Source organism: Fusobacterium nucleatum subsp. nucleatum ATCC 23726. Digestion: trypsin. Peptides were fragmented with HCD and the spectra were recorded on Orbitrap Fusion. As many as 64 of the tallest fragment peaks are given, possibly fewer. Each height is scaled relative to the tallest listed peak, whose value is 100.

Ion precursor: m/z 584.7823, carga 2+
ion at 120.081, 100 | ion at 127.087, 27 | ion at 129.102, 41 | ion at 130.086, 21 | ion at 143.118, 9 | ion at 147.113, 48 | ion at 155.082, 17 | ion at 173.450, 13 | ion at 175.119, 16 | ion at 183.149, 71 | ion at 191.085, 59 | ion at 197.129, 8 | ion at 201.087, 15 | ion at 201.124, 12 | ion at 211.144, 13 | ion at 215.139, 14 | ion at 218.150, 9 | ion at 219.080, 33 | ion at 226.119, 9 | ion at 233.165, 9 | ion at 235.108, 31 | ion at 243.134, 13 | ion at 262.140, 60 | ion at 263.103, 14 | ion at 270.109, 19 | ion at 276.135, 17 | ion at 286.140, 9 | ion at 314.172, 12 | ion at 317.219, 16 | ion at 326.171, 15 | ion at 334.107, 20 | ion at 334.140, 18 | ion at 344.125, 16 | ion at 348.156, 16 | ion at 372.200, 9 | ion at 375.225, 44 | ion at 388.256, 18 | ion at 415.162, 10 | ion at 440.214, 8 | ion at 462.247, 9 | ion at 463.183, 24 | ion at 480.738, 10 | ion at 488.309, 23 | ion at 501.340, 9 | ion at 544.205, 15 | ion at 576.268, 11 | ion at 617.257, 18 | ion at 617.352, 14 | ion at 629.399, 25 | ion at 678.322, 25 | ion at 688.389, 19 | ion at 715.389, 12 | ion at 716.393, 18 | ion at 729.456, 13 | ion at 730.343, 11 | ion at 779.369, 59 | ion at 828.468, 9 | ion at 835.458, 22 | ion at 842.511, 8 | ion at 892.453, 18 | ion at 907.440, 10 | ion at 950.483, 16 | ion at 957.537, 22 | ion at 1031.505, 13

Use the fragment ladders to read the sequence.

At charge 2+, a precursor m/z of 584.7823 gives a neutral mass of 1167.550 Da.

For the y series, read from the C-terminus and start from water plus a proton (19.018):
y1 147.113: +128.095 = K
y2 262.140: +115.027 = D
y3 375.225: +113.085 = L/I
y4 488.309: +113.084 = L/I
y5 617.352: +129.043 = E
y6 688.389: +71.037 = A
y7 835.458: +147.069 = F
y8 950.483: +115.025 = D
Step from the last y ion to MH+: 218.07 = a gap that fits A + M(+15.99), or M + S (order open)

Reading from the N-terminal end, the b series starts at a proton (1.007):
b2 219.080: +218.073 = a gap that fits A + M(+15.99), or M + S (order open)
b3 334.107: +115.027 = D

These singly charged ions give only part of the sequence: [218.073]DFAELLDK. Mass does not tell L from I, so L stands for either.

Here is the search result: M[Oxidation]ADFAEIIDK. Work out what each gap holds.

218.073 = M[Oxidation]A (calculated 218.073)
Whole peptide: calculated 1167.548 Da, measured 1167.550.

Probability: 99%
Fragment ions: 120.081 -> imm F | 262.140 -> y2 | 191.085 -> a2 | 147.113 -> y1 | 375.225 -> y3 | 129.102 -> y1-H2O | 219.080 -> b2 | 463.183 -> int DFAE | 488.309 -> y4 | 835.458 -> y7 | 130.086 -> y1-NH3 | 334.107 -> b3 | 688.389 -> y6 | 270.109 -> b3-CH4SO | 617.257 -> b6-CH4SO | 334.140 -> int ADF | 155.082 -> b2-CH4SO | 348.156 -> int FAE | 950.483 -> y8 | 617.352 -> y5 | 314.172 -> int AEI | 576.268 -> precursor-NH3(2+) | 730.343 -> b7-CH4SO
Likely also present: AGFLTSETWR (2+), giving 175.119 -> y1 | 276.135 -> b3 | 462.247 -> y3 | 678.322 -> y5 | 779.369 -> y6 | 892.453 -> y7